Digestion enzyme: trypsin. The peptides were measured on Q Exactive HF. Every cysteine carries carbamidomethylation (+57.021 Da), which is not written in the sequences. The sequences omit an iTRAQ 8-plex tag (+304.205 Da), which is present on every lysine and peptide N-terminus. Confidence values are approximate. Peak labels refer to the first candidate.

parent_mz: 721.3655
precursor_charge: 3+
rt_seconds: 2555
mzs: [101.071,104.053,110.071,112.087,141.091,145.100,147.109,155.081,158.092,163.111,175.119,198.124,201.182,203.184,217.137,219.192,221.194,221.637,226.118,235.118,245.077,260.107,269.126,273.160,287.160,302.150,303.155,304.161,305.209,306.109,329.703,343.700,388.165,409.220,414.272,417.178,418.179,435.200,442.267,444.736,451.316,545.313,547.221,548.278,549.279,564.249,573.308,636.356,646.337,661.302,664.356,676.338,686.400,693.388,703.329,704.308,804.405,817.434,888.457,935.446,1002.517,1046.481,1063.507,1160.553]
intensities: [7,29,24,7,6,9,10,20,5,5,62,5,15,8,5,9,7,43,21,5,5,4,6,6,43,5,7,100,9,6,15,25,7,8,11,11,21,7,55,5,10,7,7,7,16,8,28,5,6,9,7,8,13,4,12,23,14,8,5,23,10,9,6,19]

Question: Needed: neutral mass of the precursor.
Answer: The m/z less the proton mass (1.00728), all multiplied by 3, is 2161.075 Da.

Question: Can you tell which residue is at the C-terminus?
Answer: It is arginine (R).

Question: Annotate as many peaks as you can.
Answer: 101.071 imm. Q, 104.053 imm. M, 110.071 imm. H, 112.087 imm. R-17, 158.092 y(1)-17, 175.119 y(1), 198.124 PQ-28 internal, 221.637 b(1)^2, 226.118 PQ internal, 260.107 QM internal, 287.160 b(2)^2, 304.161 y(2), 343.700 b(3)^2, 388.165 QMQ internal, 409.220 b(4)^2, 414.272 a(1), 418.179 y(3)-17, 435.200 y(3), 442.267 b(1), 444.736 b(5)^2, 545.313 a(2), 548.278 y(4), 573.308 b(2), 676.338 y(5), 686.400 b(3), 804.405 y(6), 817.434 b(4), 888.457 b(5), 935.446 y(7), 1002.517 b(6), 1046.481 y(8)-17, 1063.507 y(8), 1160.553 y(9)

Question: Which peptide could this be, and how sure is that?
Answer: HMIMANPQMQQLMER
Confidence: highly likely